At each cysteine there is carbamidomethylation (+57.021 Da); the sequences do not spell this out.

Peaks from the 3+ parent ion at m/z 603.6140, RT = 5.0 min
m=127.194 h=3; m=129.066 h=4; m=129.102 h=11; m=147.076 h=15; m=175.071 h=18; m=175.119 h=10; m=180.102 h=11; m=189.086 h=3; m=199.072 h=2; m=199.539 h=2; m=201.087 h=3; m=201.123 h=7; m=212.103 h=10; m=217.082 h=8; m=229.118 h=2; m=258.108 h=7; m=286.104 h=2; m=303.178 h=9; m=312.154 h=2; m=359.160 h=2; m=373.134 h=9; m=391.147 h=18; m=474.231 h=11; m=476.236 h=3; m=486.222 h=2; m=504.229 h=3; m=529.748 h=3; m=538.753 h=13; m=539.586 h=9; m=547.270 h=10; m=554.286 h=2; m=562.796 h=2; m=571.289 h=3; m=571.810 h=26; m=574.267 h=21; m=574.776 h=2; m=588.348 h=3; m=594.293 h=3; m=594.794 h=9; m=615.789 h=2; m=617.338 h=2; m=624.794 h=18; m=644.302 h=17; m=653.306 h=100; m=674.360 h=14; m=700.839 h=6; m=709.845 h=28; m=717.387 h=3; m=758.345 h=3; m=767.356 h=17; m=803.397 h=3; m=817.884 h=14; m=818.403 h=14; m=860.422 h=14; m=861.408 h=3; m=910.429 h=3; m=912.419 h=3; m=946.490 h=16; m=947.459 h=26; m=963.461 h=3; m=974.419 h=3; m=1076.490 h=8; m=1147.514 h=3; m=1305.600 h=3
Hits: {"SSTDIGTAESGEGGKEQR": 0.99}
Chemical formula: C70H117N23O33; Calculated mass: 1807.8184 Da; Intensity explained: 73%; Bonds covered: 15 of 17; Precursor neutral mass: 1807.820 Da; Order not shown by the fragments: G14-E16
Fragment annotation:
m=127.194 h=3 [n/a]; m=129.066 h=4 [n/a]; m=129.102 h=11 [n/a]; m=147.076 h=15 [a2]; m=175.071 h=18 [b2]; m=175.119 h=10 [y1]; m=180.102 h=11 [n/a]; m=189.086 h=3 [ST internal]; m=199.072 h=2 [TD-H2O internal]; m=199.539 h=2 [n/a]; m=201.087 h=3 [AE internal]; m=201.123 h=7 [DI-CO internal]; m=212.103 h=10 [n/a]; m=217.082 h=8 [TD internal]; m=229.118 h=2 [DI internal]; m=258.108 h=7 [b3-H2O]; m=286.104 h=2 [n/a]; m=303.178 h=9 [y2]; m=312.154 h=2 [n/a]; m=359.160 h=2 [n/a]; m=373.134 h=9 [b4-H2O]; m=391.147 h=18 [b4]; m=474.231 h=11 [y9^2+]; m=476.236 h=3 [a5]; m=486.222 h=2 [b5-H2O]; m=504.229 h=3 [b5]; m=529.748 h=3 [y10-H2O^2+]; m=538.753 h=13 [y10^2+]; m=539.586 h=9 [n/a]; m=547.270 h=10 [n/a]; m=554.286 h=2 [n/a]; m=562.796 h=2 [n/a]; m=571.289 h=3 [n/a]; m=571.810 h=26 [n/a]; m=574.267 h=21 [y11^2+]; m=574.776 h=2 [n/a]; m=588.348 h=3 [n/a]; m=594.293 h=3 [n/a]; m=594.794 h=9 [n/a]; m=615.789 h=2 [y12-H2O^2+]; m=617.338 h=2 [y5]; m=624.794 h=18 [y12^2+]; m=644.302 h=17 [y13-H2O^2+]; m=653.306 h=100 [y13^2+]; m=674.360 h=14 [y6]; m=700.839 h=6 [y14-H2O^2+]; m=709.845 h=28 [y14^2+]; m=717.387 h=3 [n/a]; m=758.345 h=3 [y15-H2O^2+]; m=767.356 h=17 [y15^2+]; m=803.397 h=3 [y7]; m=817.884 h=14 [y16^2+]; m=818.403 h=14 [n/a]; m=860.422 h=14 [y8]; m=861.408 h=3 [y17^2+]; m=910.429 h=3 [n/a]; m=912.419 h=3 [n/a]; m=946.490 h=16 [n/a]; m=947.459 h=26 [y9]; m=963.461 h=3 [n/a]; m=974.419 h=3 [n/a]; m=1076.490 h=8 [y10]; m=1147.514 h=3 [n/a]; m=1305.600 h=3 [y13]

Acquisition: Proteins were cut into peptides with trypsin. The method of fragmentation was HCD.